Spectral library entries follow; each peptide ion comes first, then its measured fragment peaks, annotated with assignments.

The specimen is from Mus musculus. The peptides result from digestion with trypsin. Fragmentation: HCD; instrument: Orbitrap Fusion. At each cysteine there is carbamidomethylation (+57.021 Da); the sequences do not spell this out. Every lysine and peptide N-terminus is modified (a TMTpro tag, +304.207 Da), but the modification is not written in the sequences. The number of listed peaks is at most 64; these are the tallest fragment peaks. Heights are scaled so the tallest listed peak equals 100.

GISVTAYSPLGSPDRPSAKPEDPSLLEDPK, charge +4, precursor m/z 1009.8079
(136.076 : 3) immonium Y
(173.494 : 14)
(173.504 : 19)
(230.171 : 9)
(232.177 : 3)
(305.215 : 7) whole tag
(362.238 : 7) b1
(372.734 : 6)
(386.241 : 4)
(387.238 : 4)
(388.289 : 6)
(394.255 : 3)
(408.252 : 4)
(447.328 : 5) a2
(451.322 : 10) y1
(475.322 : 10) b2
(477.002 : 4)
(477.038 : 4)
(544.344 : 3) b3-H2O
(547.372 : 6)
(548.375 : 100) y2
(562.354 : 6) b3
(593.336 : 3) y8-NH3(2+)
(655.330 : 4) int. PSLLED
(661.424 : 9) b4
(663.402 : 11) y3
(762.470 : 5) b5
(792.445 : 9) y4
(796.454 : 7) y16(3+)
(831.806 : 7) b19(3+)
(833.507 : 12) b6
(903.489 : 3) b15(2+)
(905.528 : 7) y5
(907.167 : 4) b21(3+)
(939.511 : 3)
(945.183 : 10)
(945.512 : 87) b22(3+)
(985.208 : 3) y22(3+)
(996.569 : 8) b7
(1000.869 : 3)
(1005.305 : 5) precursor-H2O(4+)
(1005.556 : 5) precursor-NH3(4+)
(1007.210 : 10)
(1035.236 : 5)
(1038.906 : 4)
(1044.568 : 9) b25(3+)
(1082.262 : 5) b26(3+)
(1083.604 : 8) b8
(1087.557 : 3)
(1125.278 : 5) b27(3+)
(1163.621 : 17) b28(3+)
(1202.698 : 32) y8
(1247.206 : 5) b19(2+)
(1266.164 : 3)
(1292.372 : 11)
(1336.716 : 3)
(1337.203 : 7)
(1337.699 : 16)
(1340.200 : 11)
(1417.763 : 15) b22(2+)
(1521.338 : 4)
(1649.869 : 5) b14
(1664.860 : 6)
(1667.882 : 3)
Confidence: high

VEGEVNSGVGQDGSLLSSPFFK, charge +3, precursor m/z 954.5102
(120.081 : 8) immonium F
(149.482 : 6)
(149.528 : 8)
(149.536 : 7)
(149.546 : 17)
(149.555 : 26)
(149.566 : 40)
(149.577 : 18)
(149.585 : 12)
(173.501 : 10)
(183.150 : 8)
(186.088 : 6) int. GQ
(211.144 : 6)
(217.134 : 11)
(230.171 : 13)
(244.093 : 6) int. QD
(247.049 : 7)
(274.094 : 6)
(301.116 : 11) int. GQD
(305.216 : 14) whole tag
(341.110 : 6)
(370.138 : 8)
(396.129 : 7)
(404.284 : 22) b1
(409.735 : 7)
(421.760 : 9) y4(2+)
(427.158 : 6)
(451.322 : 52) y1
(492.259 : 9)
(501.267 : 6)
(510.273 : 9)
(529.779 : 8)
(533.328 : 20) b2
(588.319 : 8)
(590.347 : 8) b3
(598.392 : 35) y2
(691.400 : 10) a4
(719.393 : 56) b4
(745.458 : 18) y3
(758.379 : 10)
(790.467 : 11) a5
(792.382 : 7)
(801.406 : 6)
(818.461 : 50) b5
(842.513 : 100) y4
(929.544 : 35) y5
(932.506 : 34) b6
(980.550 : 7)
(1002.516 : 9) b7-NH3
(1016.578 : 42) y6
(1019.538 : 22) b7
(1058.545 : 10) b8-H2O
(1076.559 : 44) b8
(1129.658 : 16) y7
(1147.628 : 7) a9
(1158.594 : 10) b9-NH3
(1175.624 : 40) b9
(1176.477 : 6)
(1185.680 : 6)
(1232.648 : 9) b10
(1360.716 : 7) b11
(1582.286 : 6)
(1582.818 : 9)
(1607.569 : 7)
Confidence: high

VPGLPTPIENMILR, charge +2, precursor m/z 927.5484
(106.565 : 1)
(120.081 : 2)
(136.076 : 4)
(138.055 : 2)
(143.763 : 1)
(144.781 : 1)
(155.082 : 5) int. PG
(159.092 : 2)
(160.526 : 2)
(161.199 : 4)
(161.205 : 3)
(168.066 : 3)
(172.680 : 2)
(173.500 : 44)
(173.736 : 1)
(175.119 : 6) y1
(176.087 : 2)
(192.630 : 2)
(230.171 : 4)
(232.828 : 2)
(268.166 : 2) int. PGL
(285.158 : 2)
(304.212 : 3)
(304.231 : 3)
(305.215 : 19) whole tag
(326.221 : 2)
(337.188 : 2)
(339.483 : 2)
(340.188 : 3) int. PIE
(375.288 : 3)
(376.289 : 31) a1
(379.578 : 2)
(388.289 : 3)
(401.290 : 2) y3
(403.283 : 4)
(404.284 : 72) b1
(451.322 : 10)
(476.822 : 3)
(476.863 : 3)
(476.905 : 2)
(493.279 : 4) y8(2+)
(515.414 : 2)
(556.050 : 2)
(558.359 : 6) b3
(585.276 : 3)
(643.448 : 4) a4
(646.372 : 9) y5
(655.846 : 2)
(671.444 : 8) b4
(869.547 : 3) b6
(985.551 : 9) y8
(1086.611 : 3) y9
(1166.635 : 3) y10-NH3
(1183.511 : 3)
(1183.651 : 29) y10
(1353.755 : 5) y12
(1356.025 : 2)
(1406.784 : 5)
(1450.809 : 100) y13
(1549.877 : 2) b12-NH3
(1691.961 : 3)
(1692.949 : 11)
(1696.955 : 7)
(1698.963 : 8)
Confidence: high

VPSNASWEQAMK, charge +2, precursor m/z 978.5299
(101.118 : 6)
(109.224 : 6)
(110.416 : 5)
(114.999 : 5)
(136.195 : 8)
(139.595 : 8)
(139.667 : 6)
(139.816 : 7)
(142.113 : 8)
(149.515 : 9)
(149.525 : 12)
(149.535 : 13)
(149.544 : 23)
(149.553 : 40)
(149.563 : 80)
(149.574 : 38)
(149.583 : 30)
(149.592 : 15)
(149.602 : 14)
(149.610 : 9)
(149.647 : 9)
(149.657 : 8)
(149.665 : 8)
(169.053 : 10)
(173.495 : 9)
(173.502 : 13)
(182.728 : 8)
(230.171 : 21)
(253.517 : 8)
(305.216 : 32) whole tag
(358.908 : 10)
(367.266 : 10)
(376.290 : 50) a1
(388.747 : 9)
(404.285 : 100) b1
(451.322 : 35) y1
(539.404 : 13)
(554.058 : 9)
(567.700 : 10)
(582.366 : 13) y2
(653.401 : 27) y3
(764.349 : 11)
(774.838 : 11)
(781.461 : 12) y4
(825.962 : 11)
(910.499 : 16) y5
(952.302 : 10)
(1046.553 : 10)
(1130.987 : 11)
(1552.784 : 24) y11
(1794.905 : 14)
Confidence: high

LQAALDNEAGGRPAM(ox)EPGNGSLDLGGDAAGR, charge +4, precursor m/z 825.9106
(102.055 : 22) immonium E
(136.076 : 26)
(167.118 : 17)
(173.493 : 29)
(173.503 : 89)
(175.119 : 27) y1
(195.114 : 23)
(199.072 : 23)
(230.171 : 27)
(305.216 : 32) whole tag
(309.202 : 37)
(323.228 : 45)
(328.115 : 25)
(344.721 : 23)
(373.221 : 37)
(374.216 : 41) y4
(388.289 : 19)
(418.301 : 39) b1
(436.257 : 23)
(451.322 : 42)
(477.352 : 22)
(483.320 : 21)
(539.368 : 22)
(546.267 : 27) y6
(546.360 : 38) b2
(548.377 : 29)
(580.319 : 30)
(603.287 : 77) y7
(617.397 : 54) b3
(666.387 : 43)
(666.638 : 58)
(688.433 : 100) b4
(690.901 : 42)
(691.154 : 22)
(715.164 : 31)
(716.370 : 71) y8
(743.099 : 31)
(750.911 : 37) b12(2+)
(793.968 : 38)
(801.518 : 17) b5
(831.398 : 71) y9
(832.973 : 60)
(855.829 : 17)
(888.180 : 62)
(916.545 : 20) b6
(920.860 : 33)
(928.534 : 21)
(940.994 : 34)
(944.486 : 20) y10
(959.003 : 19)
(972.992 : 43) b16(2+)
(1007.573 : 20)
(1031.514 : 25) y11
(1035.989 : 22) y22(2+)
(1036.476 : 16)
(1039.505 : 36) y23-CH4SO(2+)
(1055.561 : 20)
(1071.506 : 32) y23(2+)
(1088.538 : 22) y12
(1114.141 : 35)
(1114.644 : 56)
(1169.678 : 19)
(1218.551 : 18)
(1283.738 : 25)
Confidence: high